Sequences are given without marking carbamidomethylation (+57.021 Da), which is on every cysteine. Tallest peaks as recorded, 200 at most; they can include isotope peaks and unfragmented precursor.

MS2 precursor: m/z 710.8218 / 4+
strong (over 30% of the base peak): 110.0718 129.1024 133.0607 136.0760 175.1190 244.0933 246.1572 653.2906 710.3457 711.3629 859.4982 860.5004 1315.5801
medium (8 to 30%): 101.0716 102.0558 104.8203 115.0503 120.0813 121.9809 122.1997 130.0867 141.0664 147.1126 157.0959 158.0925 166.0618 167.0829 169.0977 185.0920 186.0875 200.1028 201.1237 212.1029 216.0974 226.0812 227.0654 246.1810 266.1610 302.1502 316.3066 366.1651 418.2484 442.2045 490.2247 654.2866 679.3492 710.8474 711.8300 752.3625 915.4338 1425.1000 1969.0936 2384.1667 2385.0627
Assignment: DQSAEHGAVHKPMHPSSEYVYEDAR
Confidence in the match: probable, 90%
Could also be: none
Precursor error: -1.4 ppm
Cleavages seen: 8 of 24
From protein: Cys/Met metabolism PLP-dependent enzyme (L490_1772, A0ABR4RBZ9)
Location: 16-40
Organism: Bordetella bronchiseptica
Neutral mass: 2839.258 Da
Explained peaks:
175.1190 → y1 +R
246.1572 → y2 +A
490.2247 → y4 +ED
653.2906 → y5 +Y
752.3625 → y6 +V
915.4338 → y7 +Y
1315.5801 → y11
244.0933 → b2 +DQ
158.0925 → y1-NH3
226.0812 → b2-H2O
227.0654 → b2-NH3
216.0974 → a2
157.0959 → internal PS-CO
167.0829 → internal PS-H2O
185.0920 → internal PS
266.1610 → internal HK
101.0716 → imm. Q
102.0558 → imm. E
110.0718 → imm. H
136.0760 → imm. Y

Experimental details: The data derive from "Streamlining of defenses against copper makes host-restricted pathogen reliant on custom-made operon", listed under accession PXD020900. Organism: Bordetella bronchiseptica. The sample: material: cells; medium: Stainer-Scholte medium. Protease: trypsin. Tandem mass spectra were obtained on Q Exactive.